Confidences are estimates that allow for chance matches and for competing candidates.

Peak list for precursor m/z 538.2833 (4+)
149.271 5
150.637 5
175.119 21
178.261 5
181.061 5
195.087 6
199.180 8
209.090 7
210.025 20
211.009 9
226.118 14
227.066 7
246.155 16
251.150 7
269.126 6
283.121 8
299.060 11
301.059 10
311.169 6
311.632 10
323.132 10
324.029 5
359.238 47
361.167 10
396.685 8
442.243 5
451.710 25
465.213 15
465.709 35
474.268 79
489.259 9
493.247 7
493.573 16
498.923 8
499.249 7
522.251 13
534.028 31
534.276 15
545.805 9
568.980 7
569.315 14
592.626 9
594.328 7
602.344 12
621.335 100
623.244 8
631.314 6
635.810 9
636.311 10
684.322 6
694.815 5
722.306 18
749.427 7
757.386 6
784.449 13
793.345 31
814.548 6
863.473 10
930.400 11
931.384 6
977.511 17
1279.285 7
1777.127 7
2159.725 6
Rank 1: QDTTHGVAHLLNNKFDIAR
Confidence in the match: very high, 99%
Mods: none; Molecular formula: C93H148N30O29; Precursor mass error: +0.6 ppm; Explained intensity: 71%; Cleavages seen: 12 of 18; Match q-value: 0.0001; Measured neutral mass: 2149.104 Da; Residues the ladder does not order: Q1-T4, G6-H9
Labelled peaks: 175.119 y(1) | 195.087 int HG | 227.066 b(2)-NH3 | 246.155 y(2) | 251.150 int HL | 283.121 b(5)-H2O²⁺ | 311.169 y(5)²⁺ | 311.632 b(6)-H2O²⁺ | 359.238 y(3) | 361.167 b(7)-H2O²⁺ | 396.685 b(8)-H2O²⁺ | 465.213 b(9)-H2O²⁺ | 465.709 b(9)-NH3²⁺ | 474.268 y(4) | 489.259 y(8)²⁺ | 522.251 b(10)-NH3²⁺ | 534.028 parent-NH3⁴⁺ | 534.276 parent-NH3⁴⁺ isotope | 545.805 y(9)²⁺ | 568.980 y(15)³⁺ | 569.315 y(15)³⁺ isotope | 602.344 y(10)²⁺ | 621.335 y(5) | 623.244 b(6)-NH3 | 635.810 b(12)-NH3²⁺ | 636.311 b(12)-NH3²⁺ isotope | 722.306 b(7)-NH3 | 749.427 y(6) | 784.449 y(14)²⁺ | 793.345 b(8)-NH3 | 863.473 y(7) | 930.400 b(9)-NH3 | 977.511 y(8)

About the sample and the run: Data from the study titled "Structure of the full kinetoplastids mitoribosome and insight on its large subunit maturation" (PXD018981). Organisms in this study: Leishmania tarentolae and Trypanosoma cruzi cruzi. Enzyme: trypsin. Note that the instrument was Q Exactive.